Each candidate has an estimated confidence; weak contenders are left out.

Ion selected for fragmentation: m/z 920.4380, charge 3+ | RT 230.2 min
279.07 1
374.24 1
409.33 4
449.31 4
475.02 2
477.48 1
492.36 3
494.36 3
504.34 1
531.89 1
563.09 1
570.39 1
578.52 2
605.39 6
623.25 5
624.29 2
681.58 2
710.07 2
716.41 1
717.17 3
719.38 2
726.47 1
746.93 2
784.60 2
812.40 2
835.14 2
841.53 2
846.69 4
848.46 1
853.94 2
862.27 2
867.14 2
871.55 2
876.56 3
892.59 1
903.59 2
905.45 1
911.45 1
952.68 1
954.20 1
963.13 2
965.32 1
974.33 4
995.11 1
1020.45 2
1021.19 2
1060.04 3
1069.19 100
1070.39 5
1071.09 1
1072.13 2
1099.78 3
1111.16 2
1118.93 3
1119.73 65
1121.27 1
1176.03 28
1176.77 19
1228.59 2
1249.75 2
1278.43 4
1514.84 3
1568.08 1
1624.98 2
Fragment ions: 1099.78 = y10 | 963.13 = y19²⁺ | 1119.73 = y22²⁺ +TPD | 746.93 = y22³⁺ | 1176.03 = y23²⁺ +I | 1278.43 = y25²⁺ +GF | 409.33 = b4 | 494.36 = a5 | 1069.19 = y21²⁺ or b21²⁺
Proposed peptides:
  GFGFITPDGGGADLFAHFSEIQGSGFK, confident
Mods: none
Molecular formula: C128H179N31O38
Theoretical neutral mass: 2758.3027 Da
Mass error: -3.8 ppm
Cleavages seen: 5 of 26
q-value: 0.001
Neutral mass: 2758.292 Da

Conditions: The study characterises the proteome of decellularized normal human breast tissue extracellular matrix and the tissue matrix gel hydrogel derived from it, to check that the hydrogel preserves native matrix proteins, especially collagens. Breast tissue from two mastectomy patients was decellularized, freeze-dried and analysed by LC-MS/MS. These runs cover the decellularized matrix samples. Experimental condition: organism: Homo sapiens; material: decellularized breast tissue extracellular matrix; method: nanoLC-MS/MS, LTQ-Orbitrap Elite. The digestion used trypsin. Fragment ions were generated by CID. MS2 resolution: low (0.5 m/z tolerance).